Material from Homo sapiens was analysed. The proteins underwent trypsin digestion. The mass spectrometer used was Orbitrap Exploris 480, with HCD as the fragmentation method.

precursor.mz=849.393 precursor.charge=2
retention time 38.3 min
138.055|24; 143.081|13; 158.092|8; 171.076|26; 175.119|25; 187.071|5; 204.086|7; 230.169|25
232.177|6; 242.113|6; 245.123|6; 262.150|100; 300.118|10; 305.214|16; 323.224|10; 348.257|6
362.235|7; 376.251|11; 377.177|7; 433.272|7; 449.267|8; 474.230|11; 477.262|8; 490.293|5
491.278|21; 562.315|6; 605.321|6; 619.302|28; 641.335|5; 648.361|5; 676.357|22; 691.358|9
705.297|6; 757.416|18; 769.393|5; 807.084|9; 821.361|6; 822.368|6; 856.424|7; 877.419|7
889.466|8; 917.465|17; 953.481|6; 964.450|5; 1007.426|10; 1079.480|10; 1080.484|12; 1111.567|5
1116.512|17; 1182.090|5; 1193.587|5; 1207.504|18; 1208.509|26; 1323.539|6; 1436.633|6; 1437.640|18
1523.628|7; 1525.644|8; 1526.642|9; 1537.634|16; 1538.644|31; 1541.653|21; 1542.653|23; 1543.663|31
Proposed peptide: (+304.21)-ADAEGESDLEN(+0.98)SR (high)
PTMs: a TMTpro tag on the N-terminus and deamidation on N11
Molecular formula: C61[13C]7H109N17[15N]2O31
Calculated mass: 1696.7712 Da
Protein match: Talin-1 (TLN1, Q9Y490)
Protein positions: 842-854
Organism: Homo sapiens
Annotated peaks: 175.119 (y1), 262.150 (y2), 377.177 (y3), 619.302 (y5), 821.361 (y7), 1007.426 (y9), 1207.504 (y11), 376.251 (b1), 491.278 (b2), 562.315 (b3), 691.358 (b4), 877.419 (b6), 964.450 (b7), 1079.480 (b8), 1436.633 (b11), 158.092 (y1-NH3), 245.123 (y2-NH3), 348.257 (a1), 305.214 (intact tag), 822.368 (y7 isotope), 1080.484 (b8 isotope), 1208.509 (y11 isotope)